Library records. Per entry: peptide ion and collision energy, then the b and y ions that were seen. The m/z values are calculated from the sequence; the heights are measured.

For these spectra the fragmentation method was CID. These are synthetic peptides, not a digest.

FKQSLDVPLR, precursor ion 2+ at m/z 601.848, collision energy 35
m/z 175.119 intensiteit 0.02 y1,
m/z 276.171 intensiteit 0.33 b2,
m/z 385.256 intensiteit 0.40 y3,
m/z 404.229 intensiteit 0.23 b3,
m/z 458.250 intensiteit 0.02 b8++,
m/z 464.267 intensiteit 0.02 y8++,
m/z 484.324 intensiteit 0.94 y4,
m/z 491.261 intensiteit 0.04 b4,
m/z 528.314 intensiteit 0.11 y9++,
m/z 712.435 intensiteit 0.15 y6,
m/z 719.372 intensiteit 0.46 b6,
m/z 799.467 intensiteit 0.60 y7,
m/z 818.441 intensiteit 0.20 b7,
m/z 927.526 intensiteit 1.00 y8,
m/z 1028.578 intensiteit 0.04 b9

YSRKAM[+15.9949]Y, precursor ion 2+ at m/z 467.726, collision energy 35
m/z 182.081 intensiteit 0.16 y1,
m/z 264.628 intensiteit 0.03 y4++,
m/z 329.117 intensiteit 0.06 y2,
m/z 377.189 intensiteit 0.29 b6++,
m/z 386.195 intensiteit 1.00 y6++,
m/z 400.154 intensiteit 0.03 y3,
m/z 407.204 intensiteit 0.06 b3,
m/z 535.299 intensiteit 0.10 b4,
m/z 606.336 intensiteit 0.10 b5,
m/z 753.371 intensiteit 0.10 b6,
m/z 771.382 intensiteit 0.06 y6

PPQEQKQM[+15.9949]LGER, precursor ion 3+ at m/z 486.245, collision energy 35
m/z 175.119 intensiteit 0.12 y1,
m/z 195.113 intensiteit 0.06 b2,
m/z 304.162 intensiteit 0.03 y2,
m/z 323.171 intensiteit 0.06 b3,
m/z 361.183 intensiteit 0.32 y3,
m/z 375.184 intensiteit 0.06 y6++,
m/z 418.717 intensiteit 0.12 b7++,
m/z 439.232 intensiteit 0.09 y7++,
m/z 452.214 intensiteit 0.26 b4,
m/z 474.267 intensiteit 1.00 y4,
m/z 503.261 intensiteit 0.12 y8++,
m/z 548.776 intensiteit 0.03 b9++,
m/z 567.782 intensiteit 0.12 y9++,
m/z 577.287 intensiteit 0.03 b10++,
m/z 580.273 intensiteit 0.15 b5,
m/z 621.302 intensiteit 0.26 y5,
m/z 631.812 intensiteit 0.21 y10++,
m/z 641.808 intensiteit 0.12 b11++,
m/z 680.338 intensiteit 0.97 y11++,
m/z 708.367 intensiteit 0.32 b6,
m/z 749.361 intensiteit 0.12 y6